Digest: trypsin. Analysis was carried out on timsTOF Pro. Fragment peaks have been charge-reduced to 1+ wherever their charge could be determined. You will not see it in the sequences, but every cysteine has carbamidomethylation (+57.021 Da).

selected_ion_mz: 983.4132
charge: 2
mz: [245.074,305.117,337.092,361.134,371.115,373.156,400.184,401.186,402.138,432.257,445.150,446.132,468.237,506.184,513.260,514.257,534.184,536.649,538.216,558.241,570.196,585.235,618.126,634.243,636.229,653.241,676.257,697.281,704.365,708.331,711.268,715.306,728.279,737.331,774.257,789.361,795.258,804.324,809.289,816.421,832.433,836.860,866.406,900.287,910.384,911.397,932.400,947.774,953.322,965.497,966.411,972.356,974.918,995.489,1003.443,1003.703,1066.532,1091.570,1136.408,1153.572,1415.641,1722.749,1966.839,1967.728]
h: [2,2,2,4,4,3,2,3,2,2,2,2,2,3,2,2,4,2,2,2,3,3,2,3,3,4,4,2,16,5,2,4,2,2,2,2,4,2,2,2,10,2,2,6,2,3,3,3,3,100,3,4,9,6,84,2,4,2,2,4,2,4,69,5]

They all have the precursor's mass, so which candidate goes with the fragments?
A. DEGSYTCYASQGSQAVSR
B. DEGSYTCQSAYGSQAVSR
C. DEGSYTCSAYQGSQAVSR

The answer is C, DEGSYTCSAYQGSQAVSR. Looking at matched b and y ions, we get 7 for A, 7 for B and 10 for C.

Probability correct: 99%
Peak annotations: 432.257: y4; 704.365: y7; 832.433: y8; 995.489: y9; 1066.532: y10; 1153.572: y11; 789.361: y14^2; 245.074: b2; 653.241: b6; 900.287: b8; 371.115: b4-18; 534.184: b5-18; 795.258: b7-18; 953.322: b9-18; 974.918: precursor-17^2